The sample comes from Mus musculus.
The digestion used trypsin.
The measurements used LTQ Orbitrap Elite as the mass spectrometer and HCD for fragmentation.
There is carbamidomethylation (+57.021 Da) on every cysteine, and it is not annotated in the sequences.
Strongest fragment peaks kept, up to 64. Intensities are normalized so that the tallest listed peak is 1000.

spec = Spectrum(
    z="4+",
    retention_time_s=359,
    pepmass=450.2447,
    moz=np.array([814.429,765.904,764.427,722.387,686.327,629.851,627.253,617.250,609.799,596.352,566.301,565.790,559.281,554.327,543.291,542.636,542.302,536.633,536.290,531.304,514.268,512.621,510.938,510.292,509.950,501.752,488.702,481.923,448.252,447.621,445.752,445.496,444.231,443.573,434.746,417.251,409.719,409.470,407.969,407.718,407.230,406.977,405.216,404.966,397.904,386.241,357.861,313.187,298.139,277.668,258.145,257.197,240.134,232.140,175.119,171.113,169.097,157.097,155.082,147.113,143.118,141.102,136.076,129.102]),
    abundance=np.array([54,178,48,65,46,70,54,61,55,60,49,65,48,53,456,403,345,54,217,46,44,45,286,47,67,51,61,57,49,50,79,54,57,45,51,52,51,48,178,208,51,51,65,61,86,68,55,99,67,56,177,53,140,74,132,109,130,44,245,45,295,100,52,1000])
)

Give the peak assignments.
175.119 -> y1 +R, 232.140 -> y2 +G, 501.752 -> y9++, 629.851 -> y11++ +KK, 722.387 -> y13++ +GQ, 481.923 -> y13+++, 765.904 -> y14++ +S, 510.938 -> y14+++, 814.429 -> y15++ +P, 543.291 -> y15+++, 407.718 -> y15++++, 171.113 -> b2 +AV, 143.118 -> a2, 407.969 -> y15++++ 13C

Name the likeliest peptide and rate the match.
1. AVPSGQKKDRPVSSEGR, firm